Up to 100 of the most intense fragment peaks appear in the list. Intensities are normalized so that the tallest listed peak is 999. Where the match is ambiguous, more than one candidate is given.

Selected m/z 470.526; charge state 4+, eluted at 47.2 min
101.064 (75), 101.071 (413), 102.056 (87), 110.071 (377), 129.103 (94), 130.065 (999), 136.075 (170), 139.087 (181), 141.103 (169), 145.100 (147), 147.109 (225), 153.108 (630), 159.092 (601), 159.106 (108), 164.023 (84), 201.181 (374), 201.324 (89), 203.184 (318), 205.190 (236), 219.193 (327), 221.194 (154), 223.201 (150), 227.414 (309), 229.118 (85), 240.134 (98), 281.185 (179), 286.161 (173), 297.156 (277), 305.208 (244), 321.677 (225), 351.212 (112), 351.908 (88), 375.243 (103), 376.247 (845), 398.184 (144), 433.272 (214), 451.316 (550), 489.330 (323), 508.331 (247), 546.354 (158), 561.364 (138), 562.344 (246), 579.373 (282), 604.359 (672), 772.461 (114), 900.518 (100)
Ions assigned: 101.07: immonium Q; 159.09: immonium W; 297.16: int PAQ; 376.25: b1; 451.32: y1; 489.33: b2; 561.36: y2-18; 562.34: y2-17; 579.37: y2; 604.36: b3; 900.52: b6
Leading candidate: [iTRAQ8plex]-ALDPAQWTIQK[iTRAQ8plex], 99%
Modifications: an iTRAQ 8-plex tag on the N-terminus and an iTRAQ 8-plex tag on K11; Molecular formula: C72[13C]14H139N21[15N]2O23; Explained intensity: 37%; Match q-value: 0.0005; Measured neutral mass: 1878.075 Da; Residues whose order the peaks leave open: P4-Q6, W7-I9

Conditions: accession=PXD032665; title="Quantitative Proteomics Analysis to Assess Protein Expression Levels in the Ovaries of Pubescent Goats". organism=Capra hircus. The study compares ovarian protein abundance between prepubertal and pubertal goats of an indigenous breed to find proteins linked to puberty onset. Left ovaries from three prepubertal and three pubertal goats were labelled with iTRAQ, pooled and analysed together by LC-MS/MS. Sample details: strain: Anhui white goat; material: ovary; itraq mix: prepubertal and pubertal ovaries. The protein sample was treated with trypsin for digestion. For these measurements the instrument was Q Exactive HF.